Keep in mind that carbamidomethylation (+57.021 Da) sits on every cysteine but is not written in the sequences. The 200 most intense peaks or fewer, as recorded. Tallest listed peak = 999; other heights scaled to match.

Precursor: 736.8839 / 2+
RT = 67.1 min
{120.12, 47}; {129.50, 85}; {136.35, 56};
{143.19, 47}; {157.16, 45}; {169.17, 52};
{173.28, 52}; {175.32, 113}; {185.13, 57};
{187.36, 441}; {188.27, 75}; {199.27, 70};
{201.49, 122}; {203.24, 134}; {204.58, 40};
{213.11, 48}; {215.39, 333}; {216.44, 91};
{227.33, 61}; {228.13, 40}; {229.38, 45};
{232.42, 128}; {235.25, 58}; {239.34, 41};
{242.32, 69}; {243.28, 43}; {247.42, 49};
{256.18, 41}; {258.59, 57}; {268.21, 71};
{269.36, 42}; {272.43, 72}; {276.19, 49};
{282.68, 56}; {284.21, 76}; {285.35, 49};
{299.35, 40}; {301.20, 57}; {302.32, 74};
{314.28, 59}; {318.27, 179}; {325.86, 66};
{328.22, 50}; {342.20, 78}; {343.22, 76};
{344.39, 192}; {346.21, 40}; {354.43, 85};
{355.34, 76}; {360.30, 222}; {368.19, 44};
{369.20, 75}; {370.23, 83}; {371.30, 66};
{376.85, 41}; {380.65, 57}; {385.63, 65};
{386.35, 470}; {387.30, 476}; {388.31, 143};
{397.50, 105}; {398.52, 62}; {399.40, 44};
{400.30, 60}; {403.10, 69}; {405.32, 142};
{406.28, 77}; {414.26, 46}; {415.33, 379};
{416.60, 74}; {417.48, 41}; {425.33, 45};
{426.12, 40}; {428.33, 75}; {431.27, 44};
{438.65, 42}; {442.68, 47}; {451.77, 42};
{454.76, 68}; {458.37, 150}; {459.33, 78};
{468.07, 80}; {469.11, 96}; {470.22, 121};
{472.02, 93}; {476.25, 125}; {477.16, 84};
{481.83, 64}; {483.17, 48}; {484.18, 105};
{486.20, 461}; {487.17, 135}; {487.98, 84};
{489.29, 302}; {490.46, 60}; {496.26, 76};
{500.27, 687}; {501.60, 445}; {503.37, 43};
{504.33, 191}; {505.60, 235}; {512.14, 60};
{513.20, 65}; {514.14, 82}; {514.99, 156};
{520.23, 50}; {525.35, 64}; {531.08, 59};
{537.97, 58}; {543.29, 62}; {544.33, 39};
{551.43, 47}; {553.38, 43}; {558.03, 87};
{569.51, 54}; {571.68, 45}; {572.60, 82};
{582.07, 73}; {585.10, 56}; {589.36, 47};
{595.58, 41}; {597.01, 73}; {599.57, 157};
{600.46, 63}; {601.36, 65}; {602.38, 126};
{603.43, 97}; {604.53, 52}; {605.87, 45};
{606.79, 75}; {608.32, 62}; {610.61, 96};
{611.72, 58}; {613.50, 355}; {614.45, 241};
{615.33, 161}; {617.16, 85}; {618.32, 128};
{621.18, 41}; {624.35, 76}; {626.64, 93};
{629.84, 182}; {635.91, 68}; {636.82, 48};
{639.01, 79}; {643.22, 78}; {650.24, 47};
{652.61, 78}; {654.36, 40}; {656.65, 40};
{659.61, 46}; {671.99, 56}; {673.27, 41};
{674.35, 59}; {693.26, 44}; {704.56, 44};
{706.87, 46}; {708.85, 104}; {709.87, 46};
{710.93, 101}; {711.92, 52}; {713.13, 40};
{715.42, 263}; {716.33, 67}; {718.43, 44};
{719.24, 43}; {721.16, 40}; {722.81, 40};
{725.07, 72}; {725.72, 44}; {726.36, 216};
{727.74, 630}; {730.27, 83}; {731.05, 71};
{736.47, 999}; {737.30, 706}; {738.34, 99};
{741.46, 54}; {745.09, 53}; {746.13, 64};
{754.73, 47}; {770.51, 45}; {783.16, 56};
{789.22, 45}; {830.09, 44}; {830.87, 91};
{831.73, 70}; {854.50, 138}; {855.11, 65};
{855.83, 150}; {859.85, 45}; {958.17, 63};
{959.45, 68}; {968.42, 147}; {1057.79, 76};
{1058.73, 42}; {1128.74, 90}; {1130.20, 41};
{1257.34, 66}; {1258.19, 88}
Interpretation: TLEAVQ[+0.9840]DLLEQGR [95%]
Modifications: deamidation on Q6; Elemental formula: C62H105N17O24; Precursor mass error: +1.0 ppm; Intensity explained: 20%; Bond coverage: 10 of 12; Protein match: Fatty acid synthase (Fasn, P19096); Position in protein: 430-442; Precursor neutral mass: 1471.753 Da
What each peak is: y1 +R at 175.32, y2 +G at 232.42, y3 +Q at 360.30, y4 +E at 489.29, y5 +L at 602.38, y6 +L at 715.42, y8 +Q[+0.9840]D at 959.45, b2 +TL at 215.39, b3 +E at 344.39, b4 +A at 415.33, y1-18 at 157.16, b5-18 at 496.26, b7-17 at 741.46, b8-17 at 854.50, a2 at 187.36, a4 at 387.30, parent-18^2+ at 727.74, y4 M+1 at 490.46, y6 M+1 at 716.33

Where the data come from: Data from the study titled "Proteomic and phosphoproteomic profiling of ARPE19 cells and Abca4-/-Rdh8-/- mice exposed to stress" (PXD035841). The study's record names Homo sapiens and Mus musculus. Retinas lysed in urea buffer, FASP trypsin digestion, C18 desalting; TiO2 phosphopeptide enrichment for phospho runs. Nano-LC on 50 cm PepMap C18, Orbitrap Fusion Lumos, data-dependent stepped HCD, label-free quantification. Conditions of this sample: genotype: Abca4-/-Rdh8-/- double knockout; material: retina. enzyme=trypsin. Which instrument and fragmentation? Orbitrap Fusion Lumos and HCD. Low-resolution MS/MS; allow 0.5 m/z on fragment masses.